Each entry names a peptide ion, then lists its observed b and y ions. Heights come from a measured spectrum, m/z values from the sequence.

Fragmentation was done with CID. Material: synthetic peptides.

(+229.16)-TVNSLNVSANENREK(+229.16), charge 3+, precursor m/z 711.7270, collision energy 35
m/z: 1472.754 Int.: 25 b12
m/z: 1389.728 Int.: 75 y10
m/z: 1358.711 Int.: 175 b11
m/z: 1275.685 Int.: 75 y9
m/z: 1229.669 Int.: 75 b10
m/z: 1176.617 Int.: 300 y8
m/z: 1115.626 Int.: 75 b9
m/z: 1089.585 Int.: 125 y7
m/z: 1044.589 Int.: 150 b8
m/z: 1018.548 Int.: 125 y6
m/z: 957.557 Int.: 375 b7
m/z: 904.505 Int.: 50 y5
m/z: 901.982 Int.: 999 y14^2
m/z: 879.453 Int.: 475 b14^2
m/z: 858.488 Int.: 699 b6
m/z: 852.447 Int.: 999 y13^2
m/z: 814.931 Int.: 300 b13^2
m/z: 795.426 Int.: 475 y12^2
m/z: 775.462 Int.: 125 y4
m/z: 751.910 Int.: 275 y11^2
m/z: 744.445 Int.: 450 b5
m/z: 695.368 Int.: 375 y10^2
m/z: 661.419 Int.: 75 y3
m/z: 638.346 Int.: 175 y9^2
m/z: 631.361 Int.: 450 b4
m/z: 588.812 Int.: 150 y8^2
m/z: 545.296 Int.: 175 y7^2
m/z: 544.329 Int.: 275 b3
m/z: 509.778 Int.: 75 y6^2
m/z: 505.318 Int.: 425 y2
m/z: 452.756 Int.: 50 y5^2
m/z: 430.286 Int.: 250 b2
m/z: 388.235 Int.: 724 y4^2
m/z: 376.276 Int.: 425 y1
m/z: 331.218 Int.: 325 b1

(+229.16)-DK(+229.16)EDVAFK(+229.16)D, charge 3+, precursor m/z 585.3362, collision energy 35
m/z: 1116.630 Int.: 10 b6
m/z: 1052.546 Int.: 10 y7
m/z: 946.525 Int.: 30 b4
m/z: 923.504 Int.: 30 y6
m/z: 808.477 Int.: 430 y5
m/z: 709.408 Int.: 130 y4
m/z: 705.406 Int.: 220 y8^2
m/z: 638.371 Int.: 110 y3
m/z: 632.353 Int.: 110 b7^2
m/z: 558.819 Int.: 150 b6^2
m/z: 526.777 Int.: 20 y7^2
m/z: 523.300 Int.: 170 b5^2
m/z: 491.303 Int.: 70 y2
m/z: 473.766 Int.: 999 b4^2
m/z: 416.252 Int.: 110 b3^2
m/z: 351.731 Int.: 20 b2^2
m/z: 345.197 Int.: 70 b1

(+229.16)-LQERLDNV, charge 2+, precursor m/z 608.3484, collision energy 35
m/z: 873.442 Int.: 60 y7
m/z: 756.457 Int.: 10 b4
m/z: 745.384 Int.: 20 y6
m/z: 616.341 Int.: 50 y5
m/z: 600.355 Int.: 150 b3
m/z: 549.809 Int.: 390 b7^2
m/z: 492.787 Int.: 999 b6^2
m/z: 471.313 Int.: 50 b2
m/z: 435.274 Int.: 30 b5^2
m/z: 378.732 Int.: 70 b4^2
m/z: 343.254 Int.: 50 b1

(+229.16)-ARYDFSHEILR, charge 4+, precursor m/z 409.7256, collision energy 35
m/z: 674.846 Int.: 12 b9^2
m/z: 667.389 Int.: 12 y5
m/z: 618.304 Int.: 173 b8^2
m/z: 590.293 Int.: 25 y9^2
m/z: 553.783 Int.: 888 b7^2
m/z: 530.330 Int.: 617 y4
m/z: 508.762 Int.: 25 y8^2
m/z: 487.928 Int.: 86 b10^3
m/z: 485.253 Int.: 999 b6^2
m/z: 457.308 Int.: 12 b2
m/z: 451.248 Int.: 160 y7^2
m/z: 450.233 Int.: 99 b9^3
m/z: 441.737 Int.: 86 b5^2
m/z: 412.538 Int.: 49 b8^3
m/z: 401.287 Int.: 715 y3
m/z: 393.865 Int.: 49 y9^3
m/z: 377.714 Int.: 37 y6^2
m/z: 369.524 Int.: 456 b7^3
m/z: 368.203 Int.: 506 b4^2
m/z: 339.510 Int.: 25 y8^3
m/z: 334.198 Int.: 99 y5^2
m/z: 310.690 Int.: 25 b3^2
m/z: 301.207 Int.: 12 b1
m/z: 288.203 Int.: 247 y2
m/z: 229.158 Int.: 37 b2^2
m/z: 175.119 Int.: 234 y1

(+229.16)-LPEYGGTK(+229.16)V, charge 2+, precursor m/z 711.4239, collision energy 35
m/z: 1079.593 Int.: 759 y8
m/z: 982.541 Int.: 40 y7
m/z: 947.504 Int.: 20 b7
m/z: 853.498 Int.: 240 y6
m/z: 846.456 Int.: 10 b6
m/z: 789.434 Int.: 30 b5
m/z: 732.413 Int.: 50 b4
m/z: 690.435 Int.: 340 y5
m/z: 633.413 Int.: 130 y4
m/z: 576.392 Int.: 30 y3
m/z: 569.350 Int.: 210 b3
m/z: 540.300 Int.: 210 y8^2
m/z: 475.344 Int.: 70 y2
m/z: 440.307 Int.: 20 b2
m/z: 427.253 Int.: 10 y6^2
m/z: 343.254 Int.: 999 b1
m/z: 317.210 Int.: 20 y4^2

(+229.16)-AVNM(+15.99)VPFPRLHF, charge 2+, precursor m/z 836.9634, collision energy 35
m/z: 1372.719 Int.: 80 y11
m/z: 1370.782 Int.: 40 b10
m/z: 1273.651 Int.: 100 y10
m/z: 1257.698 Int.: 30 b9
m/z: 1159.608 Int.: 30 y9
m/z: 1012.573 Int.: 130 y8
m/z: 1004.544 Int.: 180 b7
m/z: 913.504 Int.: 729 y7
m/z: 857.475 Int.: 20 b6
m/z: 816.452 Int.: 30 y6
m/z: 760.422 Int.: 350 b5
m/z: 754.424 Int.: 999 b11^2
m/z: 686.863 Int.: 40 y11^2
m/z: 685.894 Int.: 70 b10^2
m/z: 669.383 Int.: 250 y5
m/z: 661.354 Int.: 140 b4
m/z: 637.329 Int.: 40 y10^2
m/z: 629.352 Int.: 140 b9^2
m/z: 580.308 Int.: 20 y9^2
m/z: 572.330 Int.: 120 y4
m/z: 514.319 Int.: 360 b3
m/z: 416.229 Int.: 60 y3
m/z: 400.276 Int.: 110 b2
m/z: 303.145 Int.: 30 y2
m/z: 301.207 Int.: 90 b1

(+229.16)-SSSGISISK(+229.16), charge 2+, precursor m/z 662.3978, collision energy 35
m/z: 1007.593 Int.: 350 y8
m/z: 948.520 Int.: 310 b8
m/z: 920.561 Int.: 320 y7
m/z: 861.488 Int.: 310 b7
m/z: 833.529 Int.: 440 y6
m/z: 776.508 Int.: 180 y5
m/z: 748.404 Int.: 450 b6
m/z: 576.392 Int.: 490 y3
m/z: 548.288 Int.: 829 b4
m/z: 504.300 Int.: 80 y8^2
m/z: 491.266 Int.: 280 b3
m/z: 463.308 Int.: 999 y2
m/z: 460.784 Int.: 50 y7^2
m/z: 404.234 Int.: 160 b2
m/z: 376.276 Int.: 909 y1
m/z: 332.216 Int.: 20 y4^2
m/z: 317.202 Int.: 180 b1

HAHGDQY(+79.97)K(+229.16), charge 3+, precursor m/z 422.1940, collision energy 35
m/z: 889.299 Int.: 10 b7
m/z: 646.269 Int.: 110 b6
m/z: 619.305 Int.: 679 y2
m/z: 564.258 Int.: 310 y7^2
m/z: 528.739 Int.: 120 y6^2
m/z: 518.211 Int.: 839 b5
m/z: 460.210 Int.: 110 y5^2
m/z: 445.153 Int.: 310 b7^2
m/z: 431.699 Int.: 130 y4^2
m/z: 403.184 Int.: 40 b4
m/z: 376.276 Int.: 959 y1
m/z: 374.186 Int.: 999 y3^2
m/z: 346.162 Int.: 250 b3
m/z: 323.638 Int.: 829 b6^2
m/z: 310.156 Int.: 360 y2^2
m/z: 259.609 Int.: 639 b5^2
m/z: 209.103 Int.: 110 b2
m/z: 202.095 Int.: 20 b4^2
m/z: 173.585 Int.: 30 b3^2

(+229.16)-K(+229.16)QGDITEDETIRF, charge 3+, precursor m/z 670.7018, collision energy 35
m/z: 1295.611 Int.: 11 y11
m/z: 1123.563 Int.: 181 y9
m/z: 1010.479 Int.: 64 y8
m/z: 909.431 Int.: 42 y7
m/z: 887.535 Int.: 21 b4
m/z: 844.959 Int.: 42 b11^2
m/z: 788.417 Int.: 159 b10^2
m/z: 780.389 Int.: 117 y6
m/z: 737.893 Int.: 255 b9^2
m/z: 715.487 Int.: 11 b2
m/z: 673.372 Int.: 128 b8^2
m/z: 648.309 Int.: 53 y11^2
m/z: 615.858 Int.: 457 b7^2
m/z: 587.428 Int.: 32 b1
m/z: 551.337 Int.: 85 b6^2
m/z: 536.319 Int.: 117 y4
m/z: 500.813 Int.: 74 b5^2
m/z: 444.271 Int.: 999 b4^2
m/z: 435.271 Int.: 21 y3
m/z: 386.758 Int.: 21 b3^2
m/z: 358.247 Int.: 32 b2^2
m/z: 322.187 Int.: 11 y2
m/z: 294.218 Int.: 21 b1^2